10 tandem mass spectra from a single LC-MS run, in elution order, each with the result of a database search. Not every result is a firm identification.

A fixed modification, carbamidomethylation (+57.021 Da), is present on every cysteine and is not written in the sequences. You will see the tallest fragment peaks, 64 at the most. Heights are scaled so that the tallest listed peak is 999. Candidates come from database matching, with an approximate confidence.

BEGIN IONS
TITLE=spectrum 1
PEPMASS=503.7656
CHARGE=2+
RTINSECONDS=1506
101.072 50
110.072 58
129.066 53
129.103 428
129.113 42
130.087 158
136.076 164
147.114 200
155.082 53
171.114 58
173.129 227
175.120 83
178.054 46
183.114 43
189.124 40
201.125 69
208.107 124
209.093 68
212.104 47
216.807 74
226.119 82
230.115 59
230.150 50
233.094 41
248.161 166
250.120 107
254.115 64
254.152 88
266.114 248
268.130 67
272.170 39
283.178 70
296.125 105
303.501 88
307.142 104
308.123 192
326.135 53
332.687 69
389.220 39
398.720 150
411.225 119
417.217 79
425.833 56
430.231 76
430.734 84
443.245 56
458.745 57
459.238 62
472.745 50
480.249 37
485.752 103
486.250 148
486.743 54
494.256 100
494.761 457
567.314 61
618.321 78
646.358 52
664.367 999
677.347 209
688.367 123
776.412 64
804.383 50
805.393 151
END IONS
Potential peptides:
- AGTVTNDVTK as its M+1 isotope 99%
Fragment annotation: y1 147.114 | y2 248.161 | y6 677.347 | y7 776.412 | b2 129.066 | b3 230.115 | b5 430.231 | y1-H2O 129.103 | y1-NH3 130.087 | y2-H2O 230.150 | y9-H2O++ 458.745 | y9-NH3++ 459.238 | b3-H2O 212.104 | a2 101.072 | prec-H2O++ 494.256 | prec-H2O++ isotope 494.761

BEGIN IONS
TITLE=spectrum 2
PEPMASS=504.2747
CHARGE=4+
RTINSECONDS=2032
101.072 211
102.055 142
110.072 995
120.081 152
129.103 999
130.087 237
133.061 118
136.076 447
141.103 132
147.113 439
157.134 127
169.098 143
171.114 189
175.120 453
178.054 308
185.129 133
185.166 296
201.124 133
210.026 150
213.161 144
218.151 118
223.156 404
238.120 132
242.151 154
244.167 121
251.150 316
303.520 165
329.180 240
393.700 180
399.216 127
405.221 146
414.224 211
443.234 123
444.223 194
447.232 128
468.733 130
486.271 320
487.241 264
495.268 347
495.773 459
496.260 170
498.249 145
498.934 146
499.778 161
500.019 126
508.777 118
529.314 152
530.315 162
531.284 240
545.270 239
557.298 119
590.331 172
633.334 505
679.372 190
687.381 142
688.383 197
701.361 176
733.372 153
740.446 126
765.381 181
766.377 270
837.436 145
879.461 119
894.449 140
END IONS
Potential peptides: unassigned

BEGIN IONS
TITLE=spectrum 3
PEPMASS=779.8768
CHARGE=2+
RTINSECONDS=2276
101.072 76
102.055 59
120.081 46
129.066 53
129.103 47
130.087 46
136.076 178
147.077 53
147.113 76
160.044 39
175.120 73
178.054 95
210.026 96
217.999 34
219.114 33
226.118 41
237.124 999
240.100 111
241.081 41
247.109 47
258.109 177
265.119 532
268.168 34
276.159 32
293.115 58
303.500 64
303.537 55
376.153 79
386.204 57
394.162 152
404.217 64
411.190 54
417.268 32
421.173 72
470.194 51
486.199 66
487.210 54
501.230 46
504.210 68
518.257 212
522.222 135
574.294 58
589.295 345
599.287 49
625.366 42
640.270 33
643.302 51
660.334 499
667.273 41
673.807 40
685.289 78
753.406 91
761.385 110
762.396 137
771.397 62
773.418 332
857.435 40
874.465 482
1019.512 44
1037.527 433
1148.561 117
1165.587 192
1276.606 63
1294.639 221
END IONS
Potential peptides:
- TYEQYTLAANQQ[Deamidated]K 90%
- TYEQYTLAANQ[Deamidated]QK 10%
Same sequence; the site is what is uncertain.
Fragment annotation (top candidate): y1 147.113 | y2 276.159 | y3 404.217 | y4 518.257 | y5 589.295 | y6 660.334 | y7 773.418 | y8 874.465 | y9 1037.527 | y10 1165.587 | y11 1294.639 | b2 265.119 | b3 394.162 | b4 522.222 | b5 685.289 | y1-H2O 129.103 | y1-NH3 130.087 | y3-H2O 386.204 | y4-NH3 501.230 | y6-NH3 643.302 | y8-NH3 857.435 | y9-H2O 1019.512 | y10-NH3 1148.561 | y10-H2O++ 574.294 | y11-H2O 1276.606 | b2-H2O 247.109 | b3-H2O 376.153 | b4-H2O 504.210 | b5-H2O 667.273 | a2 237.124 | EQ-H2O internal 240.100 | EQ internal 258.109 | YE internal 293.115 | YEQ internal 421.173 | imm. Q 101.072 | imm. E 102.055 | imm. Y 136.076

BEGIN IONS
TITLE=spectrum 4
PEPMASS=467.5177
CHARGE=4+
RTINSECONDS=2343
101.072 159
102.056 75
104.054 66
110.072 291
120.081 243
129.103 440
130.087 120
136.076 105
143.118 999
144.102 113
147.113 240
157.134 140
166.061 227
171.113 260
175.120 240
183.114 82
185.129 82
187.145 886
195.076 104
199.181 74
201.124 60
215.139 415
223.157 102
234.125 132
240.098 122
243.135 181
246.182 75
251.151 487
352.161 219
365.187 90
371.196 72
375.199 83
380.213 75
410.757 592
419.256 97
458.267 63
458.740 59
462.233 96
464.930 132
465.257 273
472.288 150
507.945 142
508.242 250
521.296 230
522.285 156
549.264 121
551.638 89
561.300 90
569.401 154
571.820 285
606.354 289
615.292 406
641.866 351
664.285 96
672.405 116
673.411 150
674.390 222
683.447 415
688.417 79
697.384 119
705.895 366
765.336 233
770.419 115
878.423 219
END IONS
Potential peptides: unknown

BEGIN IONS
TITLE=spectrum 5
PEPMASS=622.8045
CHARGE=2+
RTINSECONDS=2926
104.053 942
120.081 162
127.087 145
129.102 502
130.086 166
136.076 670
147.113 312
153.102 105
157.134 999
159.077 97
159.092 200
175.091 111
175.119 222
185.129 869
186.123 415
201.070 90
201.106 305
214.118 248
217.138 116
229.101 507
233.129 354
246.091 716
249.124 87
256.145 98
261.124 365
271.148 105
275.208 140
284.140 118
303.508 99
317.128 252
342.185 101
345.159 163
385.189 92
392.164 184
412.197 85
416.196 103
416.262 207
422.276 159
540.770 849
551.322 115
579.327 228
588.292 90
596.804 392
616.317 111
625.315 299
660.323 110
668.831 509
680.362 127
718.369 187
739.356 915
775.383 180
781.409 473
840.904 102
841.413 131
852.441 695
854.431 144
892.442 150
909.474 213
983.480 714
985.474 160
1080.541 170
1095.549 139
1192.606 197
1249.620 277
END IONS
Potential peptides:
- YPMICYGIAR as its M+1 isotope 99%
Fragment annotation: y1 175.119 | y4 416.262 | y5 579.327 | y6 739.356 | y7 852.441 | y8 983.480 | y9 1080.541 | y9++ 540.770 | b2 261.124 | b3 392.164 | a2 233.129 | PMI internal 342.185 | imm. M 104.053 | imm. Y 136.076

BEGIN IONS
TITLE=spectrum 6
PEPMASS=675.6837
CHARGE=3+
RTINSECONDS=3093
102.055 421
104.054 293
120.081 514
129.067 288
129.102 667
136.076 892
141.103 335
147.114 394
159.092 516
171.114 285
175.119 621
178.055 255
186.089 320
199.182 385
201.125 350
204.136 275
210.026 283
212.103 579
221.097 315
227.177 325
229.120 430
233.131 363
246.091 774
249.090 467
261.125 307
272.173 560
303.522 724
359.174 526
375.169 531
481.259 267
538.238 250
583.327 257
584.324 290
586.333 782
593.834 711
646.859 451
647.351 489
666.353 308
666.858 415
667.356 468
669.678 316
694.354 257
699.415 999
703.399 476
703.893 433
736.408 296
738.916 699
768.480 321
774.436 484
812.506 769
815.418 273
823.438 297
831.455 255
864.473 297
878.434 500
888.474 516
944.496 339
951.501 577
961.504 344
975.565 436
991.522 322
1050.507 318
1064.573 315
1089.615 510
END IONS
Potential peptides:
- M[Oxidation]TNNAAIVELSQTANKFR as its M+1 isotope 99%
Fragment annotation: y1 175.119 | y6 736.408 | y7 864.473 | y8 951.501 | y9 1064.573 | y11++ 646.859 | y12++ 703.399 | y13++ 738.916 | y14++ 774.436 | y15++ 831.455 | y16++ 888.474 | b2 249.090 | a2 221.097 | prec-NH3+++ 669.678 | imm. E 102.055 | imm. M 104.054 | imm. F 120.081

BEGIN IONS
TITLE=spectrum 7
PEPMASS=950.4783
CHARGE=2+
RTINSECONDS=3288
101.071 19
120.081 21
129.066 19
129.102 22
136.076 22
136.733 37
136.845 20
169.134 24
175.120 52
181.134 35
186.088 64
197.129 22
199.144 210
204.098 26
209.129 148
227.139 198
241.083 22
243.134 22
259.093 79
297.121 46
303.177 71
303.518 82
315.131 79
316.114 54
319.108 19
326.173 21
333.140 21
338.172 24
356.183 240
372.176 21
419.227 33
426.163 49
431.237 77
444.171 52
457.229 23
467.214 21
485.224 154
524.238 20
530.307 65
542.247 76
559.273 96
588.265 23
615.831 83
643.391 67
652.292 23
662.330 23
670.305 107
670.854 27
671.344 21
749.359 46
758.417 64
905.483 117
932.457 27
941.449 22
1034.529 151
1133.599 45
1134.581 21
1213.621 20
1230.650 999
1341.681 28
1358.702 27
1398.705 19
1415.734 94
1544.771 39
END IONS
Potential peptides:
- [Acetyl]-ALEEGQPVEFDIVQGAR 80%
- something unlisted 20%
Fragment annotation: y1 175.120 | y3 303.177 | y4 431.237 | y5 530.307 | y6 643.391 | y7 758.417 | y8 905.483 | y9 1034.529 | y10 1133.599 | y11 1230.650 | y11++ 615.831 | y12 1358.702 | y13 1415.734 | y14 1544.771 | b2 227.139 | b3 356.183 | b4 485.224 | b5 542.247 | b6 670.305 | y11-NH3 1213.621 | y12-NH3 1341.681 | y12-H2O++ 670.854 | y12-NH3++ 671.344 | y13-NH3 1398.705 | b2-H2O 209.129 | b3-H2O 338.172 | b4-H2O 467.214 | b5-H2O 524.238 | b6-H2O 652.292 | a2 199.144 | a4 457.229 | GA internal 129.066 | PV-CO internal 169.134 | GQ internal 186.088 | PV internal 197.129 | EE-H2O internal 241.083 | LE internal 243.134 | EE internal 259.093 | EGQ-H2O internal 297.121 | EGQ internal 315.131 | EEG internal 316.114 | PVE internal 326.173 | LEE internal 372.176 | EEGQ internal 444.171 | PVEFD internal 588.265 | imm. Q 101.071 | imm. F 120.081

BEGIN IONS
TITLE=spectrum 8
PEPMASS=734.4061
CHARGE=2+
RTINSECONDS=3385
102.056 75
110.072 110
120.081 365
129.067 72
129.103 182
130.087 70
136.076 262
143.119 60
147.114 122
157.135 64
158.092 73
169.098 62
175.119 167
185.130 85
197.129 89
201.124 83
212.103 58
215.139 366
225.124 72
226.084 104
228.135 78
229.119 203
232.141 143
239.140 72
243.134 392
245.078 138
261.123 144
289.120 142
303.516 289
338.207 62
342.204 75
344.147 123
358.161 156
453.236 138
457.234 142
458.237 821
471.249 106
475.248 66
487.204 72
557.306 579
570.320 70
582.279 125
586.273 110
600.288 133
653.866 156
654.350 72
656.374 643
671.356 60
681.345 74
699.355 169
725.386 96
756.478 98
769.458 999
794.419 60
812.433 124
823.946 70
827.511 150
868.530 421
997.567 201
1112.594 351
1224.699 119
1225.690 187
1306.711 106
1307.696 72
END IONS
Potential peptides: unassigned

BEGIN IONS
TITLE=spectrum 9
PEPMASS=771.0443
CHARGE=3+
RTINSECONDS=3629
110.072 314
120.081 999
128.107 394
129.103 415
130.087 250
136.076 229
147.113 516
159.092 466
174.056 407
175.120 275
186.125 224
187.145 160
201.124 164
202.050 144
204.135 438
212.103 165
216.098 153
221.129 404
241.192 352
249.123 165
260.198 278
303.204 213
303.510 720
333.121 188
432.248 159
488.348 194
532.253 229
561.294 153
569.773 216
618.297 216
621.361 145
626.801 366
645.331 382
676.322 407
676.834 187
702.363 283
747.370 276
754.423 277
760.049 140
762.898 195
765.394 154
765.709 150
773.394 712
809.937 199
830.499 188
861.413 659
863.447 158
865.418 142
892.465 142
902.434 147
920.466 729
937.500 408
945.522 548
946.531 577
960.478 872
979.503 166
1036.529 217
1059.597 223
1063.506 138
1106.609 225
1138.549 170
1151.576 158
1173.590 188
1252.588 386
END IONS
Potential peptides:
- RPDYIGAFW[Dioxidation]NVVNWEEVGK 90%
Fragment annotation: y1 147.113 | y2 204.135 | y3 303.204 | y4 432.248 | y5 561.294 | y6 747.370 | y7 861.413 | y8 960.478 | y10 1173.590 | b4 532.253 | b5 645.331 | b6 702.363 | b7 773.394 | b8 920.466 | b9 1138.549 | b9++ 569.773 | b10 1252.588 | b10++ 626.801 | b11++ 676.322 | y1-H2O 129.103 | y1-NH3 130.087 | y2-H2O 186.125 | a8 892.465 | W[Dioxidation]N internal 333.121 | imm. F 120.081 | imm. Y 136.076 | imm. W 159.092

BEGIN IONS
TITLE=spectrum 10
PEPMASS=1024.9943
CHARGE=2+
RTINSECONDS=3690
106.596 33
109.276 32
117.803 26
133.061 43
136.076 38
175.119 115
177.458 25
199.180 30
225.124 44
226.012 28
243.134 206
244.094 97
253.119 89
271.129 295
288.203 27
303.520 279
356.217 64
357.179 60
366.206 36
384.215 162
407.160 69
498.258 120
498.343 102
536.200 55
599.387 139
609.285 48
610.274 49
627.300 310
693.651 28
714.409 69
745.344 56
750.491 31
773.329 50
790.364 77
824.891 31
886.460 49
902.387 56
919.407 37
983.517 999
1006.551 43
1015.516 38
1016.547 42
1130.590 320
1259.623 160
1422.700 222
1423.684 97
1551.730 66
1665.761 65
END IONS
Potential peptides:
- [Acetyl]-DLLNEYEFPGDDTPIIR 70%
- something unlisted 30%
Fragment annotation: y1 175.119 | y2 288.203 | y4 498.343 | y5 599.387 | y6 714.409 | y8 886.460 | y9 983.517 | y10 1130.590 | y11 1259.623 | y12 1422.700 | y13 1551.730 | y14 1665.761 | b2 271.129 | b3 384.215 | b4 498.258 | b5 627.300 | b6 790.364 | b7 919.407 | y14-NH3++ 824.891 | b2-H2O 253.119 | b3-H2O 366.206 | b5-H2O 609.285 | b5-NH3 610.274 | b6-NH3 773.329 | b7-NH3 902.387 | a2 243.134 | a3 356.217 | NE internal 244.094 | LNE internal 357.179 | NEY internal 407.160 | NEYE internal 536.200 | imm. Y 136.076

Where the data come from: The material is from Cohnella sp. Experimental condition: strain: 56 VKM B-36720; genome: JAZDQE000000000; material: culture supernatant (secretome); extract: in-gel tryptic digest. Enzymatic digestion was performed using trypsin. Acquisition: HCD on Q Exactive HF.